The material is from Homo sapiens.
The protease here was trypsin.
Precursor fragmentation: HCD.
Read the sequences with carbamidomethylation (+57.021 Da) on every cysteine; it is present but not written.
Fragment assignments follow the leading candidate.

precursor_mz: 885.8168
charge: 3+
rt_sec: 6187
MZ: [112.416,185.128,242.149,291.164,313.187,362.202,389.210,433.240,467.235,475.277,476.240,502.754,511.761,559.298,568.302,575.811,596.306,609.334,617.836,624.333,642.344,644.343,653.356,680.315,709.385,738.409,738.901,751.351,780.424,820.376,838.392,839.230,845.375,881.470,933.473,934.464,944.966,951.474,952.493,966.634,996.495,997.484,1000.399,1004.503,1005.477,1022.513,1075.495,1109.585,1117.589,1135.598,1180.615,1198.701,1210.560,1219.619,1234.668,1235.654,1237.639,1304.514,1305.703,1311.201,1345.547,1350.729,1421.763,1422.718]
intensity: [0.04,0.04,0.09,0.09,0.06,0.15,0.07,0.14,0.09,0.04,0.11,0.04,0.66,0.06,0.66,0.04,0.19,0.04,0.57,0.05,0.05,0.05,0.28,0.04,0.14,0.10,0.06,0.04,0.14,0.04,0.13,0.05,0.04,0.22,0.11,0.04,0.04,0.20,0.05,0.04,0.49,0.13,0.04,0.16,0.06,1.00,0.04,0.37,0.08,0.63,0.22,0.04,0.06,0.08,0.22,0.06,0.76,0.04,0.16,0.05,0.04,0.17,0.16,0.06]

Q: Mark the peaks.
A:
m/z 185.13: int(LA)
m/z 242.15: int(ALG)
m/z 291.16: y3
m/z 313.19: int(ALGA)
m/z 362.20: y4
m/z 433.24: y5
m/z 467.24: b8-H2O^2+
m/z 476.24: b8^2+
m/z 502.75: b9-H2O^2+
m/z 511.76: b9^2+
m/z 559.30: b10-H2O^2+
m/z 568.30: b10^2+
m/z 596.31: y6
m/z 617.84: b11^2+
m/z 644.34: b12-H2O^2+
m/z 653.36: b12^2+
m/z 709.39: y7
m/z 738.41: b14^2+
m/z 780.42: y8
m/z 820.38: b7-H2O
m/z 838.39: b7
m/z 881.47: y9
m/z 933.47: b8-H2O
m/z 951.47: b8
m/z 996.50: y10
m/z 1004.50: b9-H2O
m/z 1022.51: b9
m/z 1109.59: y11
m/z 1117.59: b10-H2O
m/z 1135.60: b10
m/z 1180.62: y12
m/z 1219.62: y13-H2O
m/z 1234.67: b11
m/z 1237.64: y13
m/z 1305.70: b12
m/z 1350.73: y14
m/z 1421.76: y15

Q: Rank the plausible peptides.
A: (+42.01)-LHLETDSLALVALGALDTALYAAGSK
Match confidence: almost certain, 99%
Could also be: none

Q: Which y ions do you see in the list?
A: y3, y4, y5, y6, y7, y8, y9, y10, y11, y12, y13, y14 and y15.

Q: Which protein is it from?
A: Complement C4-A (C4A, P0C0L4), residues 589 to 614 (not unique: other genes encoding it, 1).

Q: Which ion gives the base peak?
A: You are looking at b9 at m/z 1022.513, which corresponds to the first 9 residues (LHLETDSLA), charge 1+.